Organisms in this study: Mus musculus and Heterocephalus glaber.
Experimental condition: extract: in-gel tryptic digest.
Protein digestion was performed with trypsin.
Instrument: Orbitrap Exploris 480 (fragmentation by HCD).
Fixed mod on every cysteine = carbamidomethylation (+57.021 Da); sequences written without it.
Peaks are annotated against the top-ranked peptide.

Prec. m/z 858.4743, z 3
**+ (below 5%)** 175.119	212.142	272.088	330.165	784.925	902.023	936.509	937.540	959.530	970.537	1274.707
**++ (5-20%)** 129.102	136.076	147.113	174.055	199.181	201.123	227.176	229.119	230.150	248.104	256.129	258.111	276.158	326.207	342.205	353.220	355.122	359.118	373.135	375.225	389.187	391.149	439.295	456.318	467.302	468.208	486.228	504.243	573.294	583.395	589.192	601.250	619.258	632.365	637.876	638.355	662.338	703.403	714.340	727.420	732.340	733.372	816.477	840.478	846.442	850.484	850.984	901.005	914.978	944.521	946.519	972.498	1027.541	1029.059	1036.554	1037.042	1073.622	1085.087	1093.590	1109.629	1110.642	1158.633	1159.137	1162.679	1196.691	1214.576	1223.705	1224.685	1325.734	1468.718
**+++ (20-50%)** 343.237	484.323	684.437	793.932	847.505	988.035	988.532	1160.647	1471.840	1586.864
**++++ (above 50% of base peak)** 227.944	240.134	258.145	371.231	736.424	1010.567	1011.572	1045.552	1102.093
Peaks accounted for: {"y1-H2O": 129.102, "y1": 147.113, "int LL-CO": 199.181, "int SL": 201.123, "int LL": 227.176, "int ID": 229.119, "a3": 230.150, "b3-H2O": 240.134, "b3": 258.145, "y2": 276.158, "int TID": 330.165, "int LID": 342.205, "a4": 343.237, "b4-H2O": 353.220, "b4": 371.231, "y3": 375.225, "int DSST": 391.149, "y5": 632.365, "y6": 703.403, "y13-H2O(2+)": 727.420, "y13(2+)": 736.424, "y14-H2O(2+)": 784.925, "y14(2+)": 793.932, "y7": 816.477, "y15(2+)": 850.484, "y15(2+) isotope": 850.984, "y16(2+)": 901.005, "y17(2+)": 944.521, "y18(2+)": 988.035, "y18(2+) isotope": 988.532, "y19-H2O(2+)": 1036.554, "y19-NH3(2+)": 1037.042, "y19(2+)": 1045.552, "y9": 1073.622, "y20-NH3(2+)": 1093.590, "y20(2+)": 1102.093, "y21(2+)": 1158.633, "y21(2+) isotope": 1159.137, "y10": 1160.647, "y13": 1471.840, "y14": 1586.864}
Proposed peptides:
  GSLLIDSSTIDPTISKELAKEVEK - very strong, 99%
Mods: none; Molecular formula: C112H193N27O41; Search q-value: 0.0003; Measured neutral mass: 2572.401 Da; Order taken from the database: G1-L3, P12-I14, K16-E17, K20-E21